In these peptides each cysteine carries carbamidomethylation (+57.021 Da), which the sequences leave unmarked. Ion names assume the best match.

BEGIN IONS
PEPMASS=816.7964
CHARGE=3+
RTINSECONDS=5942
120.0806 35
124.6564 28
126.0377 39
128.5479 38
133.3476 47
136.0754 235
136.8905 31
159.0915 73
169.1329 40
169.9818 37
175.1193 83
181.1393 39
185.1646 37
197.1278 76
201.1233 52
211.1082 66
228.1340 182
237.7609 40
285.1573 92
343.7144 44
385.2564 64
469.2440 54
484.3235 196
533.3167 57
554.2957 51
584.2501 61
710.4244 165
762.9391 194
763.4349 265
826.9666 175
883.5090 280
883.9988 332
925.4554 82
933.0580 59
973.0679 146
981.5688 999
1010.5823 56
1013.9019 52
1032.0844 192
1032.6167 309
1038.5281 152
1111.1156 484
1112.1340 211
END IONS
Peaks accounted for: y1 +R 175.1193 | y3 +PL 385.2564 | y4 +V 484.3235 | y6 +PE 710.4244 | y14 2+ 762.9391 | y15 2+ +Q 826.9666 | y16 2+ +L 883.5090 | y17 2+ +V 933.0580 | y18 2+ +P 981.5688 | y19 2+ +T 1032.0844 | y21 2+ +GT 1111.1156 | b2 +VQ 228.1340 | b3 +G 285.1573 | y18-NH3 2+ 973.0679 | b2-NH3 211.1082 | b5-H2O 469.2440 | internal PV-CO 169.1329 | internal PV 197.1278 | imm. F 120.0806 | y14 2+ isotope 763.4349
Sequence: VQGTTPVLQGLNGAVFRPEVPLR
ID confidence: very high, 99%
Calculated monoisotopic mass: 2447.3649 Da
Intensity explained: 65%
Source protein: D-3-phosphoglycerate dehydrogenase (PHGDH, O43175)
Position in protein: 438-460
Protein's organism: Homo sapiens

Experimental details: Taxon: Homo sapiens. Note that fragmentation was by HCD.